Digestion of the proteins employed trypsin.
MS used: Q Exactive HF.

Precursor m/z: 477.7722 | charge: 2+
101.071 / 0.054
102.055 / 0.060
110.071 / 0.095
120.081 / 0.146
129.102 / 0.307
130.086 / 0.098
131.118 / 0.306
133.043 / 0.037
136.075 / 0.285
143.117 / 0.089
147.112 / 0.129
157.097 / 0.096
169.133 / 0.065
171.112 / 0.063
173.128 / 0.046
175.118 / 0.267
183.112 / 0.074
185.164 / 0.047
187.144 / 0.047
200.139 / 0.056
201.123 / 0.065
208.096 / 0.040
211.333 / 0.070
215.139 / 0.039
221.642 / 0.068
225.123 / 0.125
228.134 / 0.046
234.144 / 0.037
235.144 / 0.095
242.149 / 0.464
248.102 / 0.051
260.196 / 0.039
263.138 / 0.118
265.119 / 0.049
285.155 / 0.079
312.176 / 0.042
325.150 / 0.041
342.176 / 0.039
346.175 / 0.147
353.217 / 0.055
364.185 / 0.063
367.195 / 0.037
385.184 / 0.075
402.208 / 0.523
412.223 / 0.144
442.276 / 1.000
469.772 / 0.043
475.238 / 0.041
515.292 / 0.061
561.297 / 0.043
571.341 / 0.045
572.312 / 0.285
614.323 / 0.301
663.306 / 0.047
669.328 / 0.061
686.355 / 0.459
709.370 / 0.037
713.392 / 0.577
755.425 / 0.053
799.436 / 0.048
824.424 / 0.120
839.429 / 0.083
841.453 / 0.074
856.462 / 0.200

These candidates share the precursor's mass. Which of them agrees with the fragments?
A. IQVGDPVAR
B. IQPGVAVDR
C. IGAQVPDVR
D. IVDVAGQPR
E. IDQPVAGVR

Which one? A, IQVGDPVAR. Matched b and y ions stand at 7 for A, 4 for B, 5 for C, 2 for D and 2 for E.

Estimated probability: 0.99
Peak identities:
442.276 y4
713.392 y7
242.149 b2
614.323 y6
175.118 y1
412.223 y8-H2O++
225.123 b2-NH3
824.424 y8-NH3
285.155 internal-QVG
841.453 y8
221.642 y4++
101.071 Q immonium